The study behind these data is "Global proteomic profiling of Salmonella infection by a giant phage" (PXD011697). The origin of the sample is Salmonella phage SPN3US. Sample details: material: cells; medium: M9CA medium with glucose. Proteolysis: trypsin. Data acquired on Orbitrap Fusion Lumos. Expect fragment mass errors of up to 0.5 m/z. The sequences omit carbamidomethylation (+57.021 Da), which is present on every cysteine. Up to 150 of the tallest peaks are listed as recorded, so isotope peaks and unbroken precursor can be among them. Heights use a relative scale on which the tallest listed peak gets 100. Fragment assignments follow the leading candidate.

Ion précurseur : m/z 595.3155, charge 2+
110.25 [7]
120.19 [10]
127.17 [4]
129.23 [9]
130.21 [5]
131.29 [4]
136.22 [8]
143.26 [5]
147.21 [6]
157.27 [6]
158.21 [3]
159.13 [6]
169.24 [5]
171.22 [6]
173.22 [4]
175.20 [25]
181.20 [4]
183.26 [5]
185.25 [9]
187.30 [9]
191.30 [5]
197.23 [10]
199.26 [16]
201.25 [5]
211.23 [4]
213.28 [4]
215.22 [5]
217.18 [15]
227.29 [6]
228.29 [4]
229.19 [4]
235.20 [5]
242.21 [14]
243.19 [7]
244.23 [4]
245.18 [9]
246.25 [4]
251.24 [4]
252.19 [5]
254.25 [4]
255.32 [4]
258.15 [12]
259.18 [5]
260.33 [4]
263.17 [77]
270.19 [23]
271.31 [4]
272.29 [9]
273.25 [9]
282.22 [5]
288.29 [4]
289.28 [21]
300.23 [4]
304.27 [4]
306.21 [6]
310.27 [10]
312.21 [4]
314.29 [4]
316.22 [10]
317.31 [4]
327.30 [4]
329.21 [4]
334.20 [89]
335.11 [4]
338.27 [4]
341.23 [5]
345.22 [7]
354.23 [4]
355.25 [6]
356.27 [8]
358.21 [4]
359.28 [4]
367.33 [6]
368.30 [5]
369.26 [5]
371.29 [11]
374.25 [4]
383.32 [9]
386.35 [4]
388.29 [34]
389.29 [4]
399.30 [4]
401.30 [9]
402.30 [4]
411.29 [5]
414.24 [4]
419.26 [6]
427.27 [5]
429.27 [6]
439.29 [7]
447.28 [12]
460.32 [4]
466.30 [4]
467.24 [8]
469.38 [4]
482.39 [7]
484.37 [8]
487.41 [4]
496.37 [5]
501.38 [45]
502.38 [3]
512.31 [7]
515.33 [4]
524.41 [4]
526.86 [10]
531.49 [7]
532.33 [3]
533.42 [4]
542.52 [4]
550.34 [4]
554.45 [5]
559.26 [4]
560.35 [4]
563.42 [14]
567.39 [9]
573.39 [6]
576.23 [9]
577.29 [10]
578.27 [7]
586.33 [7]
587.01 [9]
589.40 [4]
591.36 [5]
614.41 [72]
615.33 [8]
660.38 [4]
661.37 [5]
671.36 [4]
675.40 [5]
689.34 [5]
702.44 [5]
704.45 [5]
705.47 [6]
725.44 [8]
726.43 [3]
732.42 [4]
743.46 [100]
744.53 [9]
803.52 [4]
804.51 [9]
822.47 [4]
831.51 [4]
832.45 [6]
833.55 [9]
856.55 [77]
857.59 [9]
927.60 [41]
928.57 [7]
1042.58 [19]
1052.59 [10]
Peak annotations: y_1 (175.20); y_2 (289.28); y_3 (388.29); y_4 (501.38); y_5 (614.41); y_6 (743.46); y_7 (856.55); y_8 (927.60); y_9 (1042.58); b_2 (263.17); b_3 (334.20); b_4 (447.28); b_5 (576.23); b_6 (689.34); y_2-NH3 (272.29); y_3-NH3 (371.29); y_4-NH3 (484.37); y_6-H2O (725.44); b_2-H2O (245.18); b_3-H2O (316.22); b_4-H2O (429.27); b_6-H2O (671.36); a_1 (120.19); a_2 (235.20); a_3 (306.21); a_4 (419.26); y_3 13C (389.29); y_4 13C (502.38); y_5 13C (615.33); y_6 13C (744.53); y_7 13C (857.59); y_8 13C (928.57)
First choice: M[+15.9949]DALELLVNR
Confidence: almost certain, 99%
Alternatives: none close
Chemical formula: C50H88N14O17S; Calculated monoisotopic mass: 1188.6173 Da; Precursor mass error: -0.7 ppm; Matched intensity: 52%; Cleavages seen: 9 of 9; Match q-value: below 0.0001; Neutral mass: 1188.616 Da; Stretches of unproven order: none